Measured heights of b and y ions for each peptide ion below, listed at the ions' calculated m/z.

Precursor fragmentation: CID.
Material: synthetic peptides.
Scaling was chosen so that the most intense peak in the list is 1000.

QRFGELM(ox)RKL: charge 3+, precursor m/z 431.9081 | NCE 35
132.1019|33 (y1)
143.0871|1 (b2 2+)
216.6213|4 (b3 2+)
245.1321|6 (b4 2+)
260.1969|19 (y2)
282.1703|87 (y4 2+)
285.1670|55 (b2)
309.6534|51 (b5 2+)
338.7124|1000 (y5 2+)
366.1954|48 (b6 2+)
403.2336|25 (y6 2+)
416.2980|118 (y3)
431.7444|5 (y7 2+)
432.2354|5 (b3)
439.7131|8 (b7 2+)
489.2568|39 (b4)
505.2786|111 (y8 2+)
517.7637|65 (b8 2+)
563.3334|172 (y4)
581.8111|592 (b9 2+)
583.3292|159 (y9 2+)
618.2994|583 (b5)
676.4174|47 (y5)
731.3835|48 (b6)
805.4600|3 (y6)
862.4815|2 (y7)
878.4189|3 (b7)
1009.5499|1 (y8)
1034.5200|1 (b8)

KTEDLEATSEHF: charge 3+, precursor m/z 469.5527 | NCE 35
166.0863|384 (y1)
180.0999|4 (b3 2+)
230.1499|20 (b2)
260.1135|32 (y4 2+)
294.1554|39 (b5 2+)
303.1452|69 (y2)
310.6374|267 (y5 2+)
346.1559|419 (y6 2+)
358.6767|318 (b6 2+)
359.1925|104 (b3)
394.1953|479 (b7 2+)
410.6772|140 (y7 2+)
432.1878|445 (y3)
444.7191|1000 (b8 2+)
467.2193|8 (y8 2+)
474.2195|110 (b4)
488.2351|97 (b9 2+)
519.2198|707 (y4)
552.7564|98 (b10 2+)
587.3035|400 (b5)
589.2540|68 (y10 2+)
620.2675|964 (y5)
621.2858|947 (b11 2+)
639.7779|145 (y11 2+)
691.3046|296 (y6)
716.3461|568 (b6)
787.3832|163 (b7)
820.3472|12 (y7)
888.4309|16 (b8)

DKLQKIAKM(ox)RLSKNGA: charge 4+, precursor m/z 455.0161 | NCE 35
147.0764|6 (y2)
179.1103|3 (b3 2+)
195.1108|8 (y4 2+)
205.1271|4 (b5 3+)
243.1396|15 (b4 2+)
244.1292|61 (b2)
249.1487|4 (y7 3+)
261.1194|9 (y3)
266.5008|4 (b7 3+)
295.1689|7 (y6 2+)
298.1605|8 (y8 3+)
307.1870|4 (b5 2+)
309.1992|14 (b8 3+)
357.2133|32 (b3)
358.2110|12 (b9 3+)
363.7291|51 (b6 2+)
364.5378|62 (y10 3+)
389.2143|31 (y4)
399.2476|32 (b7 2+)
444.9308|103 (y12 3+)
446.7371|1000 (y8 2+)
463.2951|10 (b8 2+)
476.2463|39 (y5)
476.9500|25 (b12 3+)
485.2718|35 (b4)
487.6170|77 (y13 3+)
510.7846|191 (y9 2+)
519.6484|261 (b13 3+)
536.8128|26 (b9 2+)
546.3032|487 (y10 2+)
557.6627|57 (b14 3+)
576.6698|119 (b15 3+)
589.3304|43 (y6)
602.8452|196 (y11 2+)
613.3668|101 (b5)
666.8926|118 (y12 2+)
671.4054|4 (b11 2+)
714.9214|7 (b12 2+)
726.4509|10 (b6)
730.9219|11 (y13 2+)
745.4315|7 (y7)
787.4640|1 (y14 2+)
797.4880|4 (b7)
892.4669|2 (y8)
925.5829|1 (b8)
1020.5619|1 (y9)

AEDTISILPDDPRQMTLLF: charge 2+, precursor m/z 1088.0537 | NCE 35
316.1139|5 (b3)
392.2544|6 (y3)
417.1616|10 (b4)
493.3021|4 (y4)
530.2457|23 (b5)
617.2777|26 (b6)
624.3425|1 (y5)
712.3568|153 (b13 2+)
723.3765|5 (y12 2+)
730.3618|86 (b7)
752.4011|6 (y6)
776.3861|6 (b14 2+)
779.9185|11 (y13 2+)
823.4346|6 (y14 2+)
841.9064|14 (b15 2+)
843.4458|144 (b8)
879.9766|12 (y15 2+)
930.5004|56 (y16 2+)
948.9722|259 (b17 2+)
988.0139|95 (y17 2+)
1005.5142|618 (b18 2+)
1005.5550|618 (y8)
1052.5352|18 (y18 2+)
1055.5255|29 (b10)
1120.5819|42 (y9)
1170.5525|95 (b11)
1235.6089|17 (y10)
1267.6052|3 (b12)
1332.6616|1000 (y11)
1445.7457|363 (y12)
1551.7649|8 (b14)
1558.8298|29 (y13)
1645.8618|115 (y14)
1682.8054|18 (b15)
1783.8531|16 (b16)
1896.9371|3 (b17)

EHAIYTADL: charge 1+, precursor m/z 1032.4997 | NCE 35
318.1660|14 (y3)
338.1459|164 (b3)
419.2137|23 (y4)
451.2299|327 (b4)
582.2770|226 (y5)
614.2933|510 (b5)
695.3610|112 (y6)
715.3409|334 (b6)
766.3981|76 (y7)
786.3781|804 (b7)
901.4050|1000 (b8)
903.4570|64 (y8)

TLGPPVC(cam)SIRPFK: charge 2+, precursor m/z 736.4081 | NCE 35
215.1390|5 (b2)
272.1605|10 (b3)
294.1812|13 (y2)
369.2133|11 (b4)
374.2292|4 (y6 2+)
391.2340|72 (y3)
454.2446|8 (y7 2+)
466.2660|4 (b5)
541.2948|6 (b10 2+)
547.3351|89 (y4)
552.3051|31 (y9 2+)
565.3344|55 (b6)
589.8212|5 (b11 2+)
600.8315|497 (y10 2+)
629.3423|1000 (y11 2+)
660.4191|21 (y5)
663.3553|30 (b12 2+)
685.8843|32 (y12 2+)
725.3651|21 (b7)
747.4512|47 (y6)
812.3971|21 (b8)
907.4818|112 (y7)
925.4811|15 (b9)
1006.5502|20 (y8)
1081.5823|107 (b10)
1103.6030|110 (y9)
1178.6350|1 (b11)
1200.6558|27 (y10)
1257.6772|59 (y11)
1325.7035|9 (b12)

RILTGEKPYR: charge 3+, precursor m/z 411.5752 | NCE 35
175.1190|68 (y1)
192.1419|4 (b3 2+)
218.1212|75 (y3 2+)
242.6657|7 (b4 2+)
270.1924|14 (b2)
271.1765|6 (b5 2+)
282.1686|38 (y4 2+)
338.1823|74 (y2)
375.2007|39 (y6 2+)
383.2765|91 (b3)
399.7452|36 (b7 2+)
425.7245|14 (y7 2+)
435.2350|1000 (y3)
448.2716|11 (b8 2+)
482.2665|15 (y8 2+)
484.3242|61 (b4)
529.8033|14 (b9 2+)
541.3456|126 (b5)
563.3300|63 (y4)
670.3882|504 (b6)
692.3726|4 (y5)
749.3940|18 (y6)
798.4832|36 (b7)
850.4418|11 (y7)
963.5258|2 (y8)